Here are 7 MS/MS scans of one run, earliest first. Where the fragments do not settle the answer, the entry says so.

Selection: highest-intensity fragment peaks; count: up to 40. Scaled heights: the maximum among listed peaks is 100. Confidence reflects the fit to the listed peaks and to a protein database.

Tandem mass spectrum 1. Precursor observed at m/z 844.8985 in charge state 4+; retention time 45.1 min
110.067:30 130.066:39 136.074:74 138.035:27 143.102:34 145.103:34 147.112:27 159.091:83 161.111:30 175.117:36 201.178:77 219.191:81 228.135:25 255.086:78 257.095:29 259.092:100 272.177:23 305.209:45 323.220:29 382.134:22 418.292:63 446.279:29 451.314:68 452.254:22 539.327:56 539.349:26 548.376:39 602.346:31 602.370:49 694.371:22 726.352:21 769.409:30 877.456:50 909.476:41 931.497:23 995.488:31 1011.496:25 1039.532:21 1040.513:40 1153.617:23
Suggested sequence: [iTRAQ8plex]-IESEGGYIETWNPNN[Deamidated]QEFEC[Carbamidomethyl]AGVALSR at M+1 (prob. 30%); or [iTRAQ8plex]-IESEGGYIETWNPN[Deamidated]NQEFEC[Carbamidomethyl]AGVALSR at M+1 (prob. 30%); or other (prob. 40%)
Annotated peaks (best match): 136.074 -> Imm-Y; 159.091 -> Imm-W; 175.117 -> y1; 228.135 -> int. AGV; 418.292 -> b1; 446.279 -> y4; 602.370 -> y6; 877.456 -> b6; 1040.513 -> b7; 1153.617 -> b8

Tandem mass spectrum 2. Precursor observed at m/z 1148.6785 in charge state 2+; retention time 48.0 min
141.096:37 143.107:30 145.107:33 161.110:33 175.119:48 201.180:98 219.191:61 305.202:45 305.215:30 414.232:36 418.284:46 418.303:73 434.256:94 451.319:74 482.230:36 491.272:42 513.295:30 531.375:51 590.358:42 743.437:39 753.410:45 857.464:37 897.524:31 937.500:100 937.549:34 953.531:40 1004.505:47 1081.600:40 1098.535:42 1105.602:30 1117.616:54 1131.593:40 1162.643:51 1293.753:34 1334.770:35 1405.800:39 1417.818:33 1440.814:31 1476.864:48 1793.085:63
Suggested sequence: [iTRAQ8plex]-LLSTTAAAASVPRPASLLPR (prob. 25%); or [iTRAQ8plex]-LLSSDLTEAVAAQLQK[iTRAQ8plex] at M+1 (prob. 25%); or other (prob. 50%)
Annotated peaks (best match): 175.119 -> y1; 418.303 -> b1; 531.375 -> b2; 1334.770 -> y13; 1405.800 -> y14; 1476.864 -> y15

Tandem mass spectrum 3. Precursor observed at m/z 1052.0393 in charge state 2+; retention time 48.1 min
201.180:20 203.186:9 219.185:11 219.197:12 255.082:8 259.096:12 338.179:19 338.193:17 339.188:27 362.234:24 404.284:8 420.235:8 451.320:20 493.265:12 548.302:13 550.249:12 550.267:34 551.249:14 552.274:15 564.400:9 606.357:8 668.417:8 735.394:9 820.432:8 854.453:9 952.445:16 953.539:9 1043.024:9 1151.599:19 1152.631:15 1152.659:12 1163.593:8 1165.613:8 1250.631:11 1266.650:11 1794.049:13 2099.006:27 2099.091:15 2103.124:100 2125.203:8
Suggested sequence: [iTRAQ8plex]-GGETSTN[Deamidated]SIASIFAWTR (prob. 60%); or other (prob. 40%)
Annotated peaks: 362.234 -> b1; 548.302 -> b3; 952.445 -> b7; 1043.024 -> prec-H2O^2; 1151.599 -> y10; 1266.650 -> y11

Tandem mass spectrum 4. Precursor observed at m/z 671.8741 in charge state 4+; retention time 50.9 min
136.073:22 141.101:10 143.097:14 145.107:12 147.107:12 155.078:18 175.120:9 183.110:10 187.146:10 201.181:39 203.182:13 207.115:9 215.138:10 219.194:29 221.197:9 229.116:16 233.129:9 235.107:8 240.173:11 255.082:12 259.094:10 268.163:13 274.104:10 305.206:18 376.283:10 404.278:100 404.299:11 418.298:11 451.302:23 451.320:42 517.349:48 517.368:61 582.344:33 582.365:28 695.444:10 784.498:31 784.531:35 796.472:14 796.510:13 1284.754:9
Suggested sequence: [iTRAQ8plex]-VLPGLLGGSADLASSN[Deamidated]MTLMK[iTRAQ8plex] (prob. 70%); or [iTRAQ8plex]-VLPGLLGGSADLASSNMTLMK[iTRAQ8plex] at M+1 (prob. 20%)
Annotated peaks (best match): 274.104 -> int. SAD; 376.283 -> a1; 404.278 -> b1; 451.320 -> y1; 517.368 -> b2; 582.365 -> y2; 695.444 -> y3; 784.531 -> b5; 796.510 -> y4; 1284.754 -> b11

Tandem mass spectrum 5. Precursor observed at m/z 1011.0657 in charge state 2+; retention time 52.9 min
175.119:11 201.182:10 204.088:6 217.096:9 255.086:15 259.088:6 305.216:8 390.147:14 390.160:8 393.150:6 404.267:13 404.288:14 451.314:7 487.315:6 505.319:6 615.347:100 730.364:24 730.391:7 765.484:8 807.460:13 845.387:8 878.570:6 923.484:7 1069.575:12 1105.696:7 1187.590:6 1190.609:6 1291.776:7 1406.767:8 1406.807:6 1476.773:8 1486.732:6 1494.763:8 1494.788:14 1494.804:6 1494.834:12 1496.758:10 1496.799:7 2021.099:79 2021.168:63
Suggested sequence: [iTRAQ8plex]-VTLFLNLAN[Deamidated]DPTIER (prob. 98%)
Annotated peaks: 175.119 -> y1; 305.216 -> tag ion; 404.288 -> b1; 487.315 -> b2-H2O; 505.319 -> b2; 615.347 -> y5; 730.364 -> y6; 765.484 -> b4; 845.387 -> y7; 878.570 -> b5; 1105.696 -> b7; 1291.776 -> b9; 1406.767 -> b10

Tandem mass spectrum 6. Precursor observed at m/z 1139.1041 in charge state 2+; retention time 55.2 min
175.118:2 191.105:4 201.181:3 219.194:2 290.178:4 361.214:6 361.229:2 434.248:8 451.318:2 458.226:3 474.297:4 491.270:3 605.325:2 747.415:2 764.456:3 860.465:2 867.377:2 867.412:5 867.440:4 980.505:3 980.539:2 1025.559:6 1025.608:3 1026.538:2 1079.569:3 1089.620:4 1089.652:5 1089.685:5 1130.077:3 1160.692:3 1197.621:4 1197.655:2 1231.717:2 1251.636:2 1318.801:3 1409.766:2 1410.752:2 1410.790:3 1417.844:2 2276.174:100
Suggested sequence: [iTRAQ8plex]-EGNFDLVGN[Deamidated]NFPVFFVR at M+1 (prob. 85%); or other (prob. 15%)
Annotated peaks: 175.118 -> y1; 434.248 -> b1; 491.270 -> b2; 605.325 -> b3; 747.415 -> y6-NH3; 764.456 -> y6; 867.412 -> b5; 980.505 -> b6; 1025.559 -> y8; 1079.569 -> b7; 1130.077 -> prec-NH3^2; 1197.621 -> y10; 1251.636 -> b9; 1409.766 -> y12; 2276.174 -> prec

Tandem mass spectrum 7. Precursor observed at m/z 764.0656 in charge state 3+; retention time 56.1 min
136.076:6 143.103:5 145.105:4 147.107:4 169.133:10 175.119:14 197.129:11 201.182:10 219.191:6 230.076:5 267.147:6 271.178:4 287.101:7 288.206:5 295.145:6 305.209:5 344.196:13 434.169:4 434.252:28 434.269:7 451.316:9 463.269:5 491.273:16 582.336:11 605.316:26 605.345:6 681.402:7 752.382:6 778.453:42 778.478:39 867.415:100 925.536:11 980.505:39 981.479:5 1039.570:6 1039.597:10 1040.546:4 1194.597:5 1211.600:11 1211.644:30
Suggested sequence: [iTRAQ8plex]-EGNFDLVGNN[Deamidated]FPVFFIR (prob. 55%); or [iTRAQ8plex]-EGNFDLVGN[Deamidated]NFPVFFIR (prob. 40%)
Annotated peaks (best match): 169.133 -> int. PV-CO; 175.119 -> y1; 197.129 -> int. PV; 230.076 -> int. NN[Deamidated]; 267.147 -> int. FF-CO; 271.178 -> y2-NH3; 288.206 -> y2; 295.145 -> int. FF; 305.209 -> tag ion; 344.196 -> int. FPV; 434.252 -> b1; 463.269 -> y7^2; 491.273 -> b2; 582.336 -> y4; 605.316 -> b3; 681.402 -> y5; 752.382 -> b4; 778.453 -> y6; 867.415 -> b5; 925.536 -> y7; 980.505 -> b6; 1040.546 -> y8; 1194.597 -> y10-NH3; 1211.600 -> y10

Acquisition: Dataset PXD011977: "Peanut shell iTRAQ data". Material from Arachis hypogaea was analysed. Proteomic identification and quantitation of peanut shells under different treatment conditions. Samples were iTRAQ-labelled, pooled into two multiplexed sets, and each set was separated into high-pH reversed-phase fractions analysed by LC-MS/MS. The sample: run type: fraction series; material: shell; extract: high-pH reversed-phase peptide fraction; itraq channels: mixed treatment conditions. Protein cleavage by trypsin. Mass spectrometer used: TripleTOF 5600.